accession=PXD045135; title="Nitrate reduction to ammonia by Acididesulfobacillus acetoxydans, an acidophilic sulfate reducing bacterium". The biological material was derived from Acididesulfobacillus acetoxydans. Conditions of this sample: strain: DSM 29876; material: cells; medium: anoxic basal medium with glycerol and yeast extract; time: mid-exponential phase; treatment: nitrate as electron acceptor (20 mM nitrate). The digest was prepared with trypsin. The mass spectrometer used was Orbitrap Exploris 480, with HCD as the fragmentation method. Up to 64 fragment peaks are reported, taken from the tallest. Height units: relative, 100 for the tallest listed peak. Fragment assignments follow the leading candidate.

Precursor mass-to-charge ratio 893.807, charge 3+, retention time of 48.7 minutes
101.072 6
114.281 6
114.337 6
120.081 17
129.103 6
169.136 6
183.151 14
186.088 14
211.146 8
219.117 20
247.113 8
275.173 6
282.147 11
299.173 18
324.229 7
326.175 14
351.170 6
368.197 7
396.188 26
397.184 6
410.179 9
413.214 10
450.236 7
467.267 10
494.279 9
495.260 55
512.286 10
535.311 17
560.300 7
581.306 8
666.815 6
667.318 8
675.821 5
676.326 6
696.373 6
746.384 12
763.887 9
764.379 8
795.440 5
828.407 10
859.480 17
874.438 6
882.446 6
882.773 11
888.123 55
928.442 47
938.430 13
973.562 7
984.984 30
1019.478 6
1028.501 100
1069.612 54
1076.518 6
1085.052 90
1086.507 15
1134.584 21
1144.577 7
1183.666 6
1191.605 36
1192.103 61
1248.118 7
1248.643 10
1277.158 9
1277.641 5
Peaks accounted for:
- 275.173: y2 +QK
- 560.300: y5 +DAV
- 746.384: y6 +W
- 859.480: y7 +L
- 1069.612: y9 +PI
- 535.311: y9++
- 247.113: b2 +M[+15.9949]V
- 410.179: b3 +Y
- 938.430: b8
- 675.821: b12++
- 129.103: y1-H2O
- 874.438: b8-CH4SO
- 666.815: b12-H2O++
- 667.318: b12-NH3++
- 1144.577: b20-H2O++
- 219.117: a2
- 888.123: p-NH3+++
- 299.173: internal-AVQ
- 324.229: internal-LPI
- 326.175: internal-PVE
- 696.373: internal-PILWDA
- 101.072: immonium Q
- 120.081: immonium F
- 676.326: b12++ 13C
Match: M[+15.9949]VYGEDKVPVESFLPILWDAVQK - highly likely, 90%
Modifications: oxidation on M1 | Formula: C125H191N27O36S | Calculated mass: 2678.3666 Da | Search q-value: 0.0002 | Protein match: 4Fe-4S ferredoxin-type, iron-sulphur binding domain protein (DEACI_2849, A0A8S0XC87) | Position in protein: 359-381 | Measured neutral mass: 2678.399 Da